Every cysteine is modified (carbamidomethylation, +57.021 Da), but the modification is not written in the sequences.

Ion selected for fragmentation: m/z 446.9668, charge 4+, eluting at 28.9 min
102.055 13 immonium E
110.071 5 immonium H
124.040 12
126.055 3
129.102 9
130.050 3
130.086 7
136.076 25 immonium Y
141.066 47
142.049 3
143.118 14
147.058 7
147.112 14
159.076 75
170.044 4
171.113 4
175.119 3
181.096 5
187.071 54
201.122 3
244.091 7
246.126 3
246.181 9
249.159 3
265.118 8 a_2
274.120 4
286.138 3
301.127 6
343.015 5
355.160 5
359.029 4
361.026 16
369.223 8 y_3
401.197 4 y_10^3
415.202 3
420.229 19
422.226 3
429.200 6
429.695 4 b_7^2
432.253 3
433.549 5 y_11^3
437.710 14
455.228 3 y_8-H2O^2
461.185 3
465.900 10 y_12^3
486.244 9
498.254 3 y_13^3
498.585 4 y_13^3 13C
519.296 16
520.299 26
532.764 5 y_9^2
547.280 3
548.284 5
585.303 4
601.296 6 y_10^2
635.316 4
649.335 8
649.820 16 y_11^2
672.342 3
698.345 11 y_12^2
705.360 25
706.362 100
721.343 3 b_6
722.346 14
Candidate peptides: {"[+27.9949]-YTPPPHHSGREEPRP": "weak", "YT[+27.9949]PPPHHSGREEPRP": "very weak"}

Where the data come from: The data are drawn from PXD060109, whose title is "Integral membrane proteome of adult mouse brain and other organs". The sample originates from Mus musculus. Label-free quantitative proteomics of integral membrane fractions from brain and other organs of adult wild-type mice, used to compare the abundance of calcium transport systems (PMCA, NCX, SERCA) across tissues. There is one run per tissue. The sample: genotype: wild type; material: heart; extract: integral membrane fraction (carbonate-extracted); time: adult. Digestion: trypsin.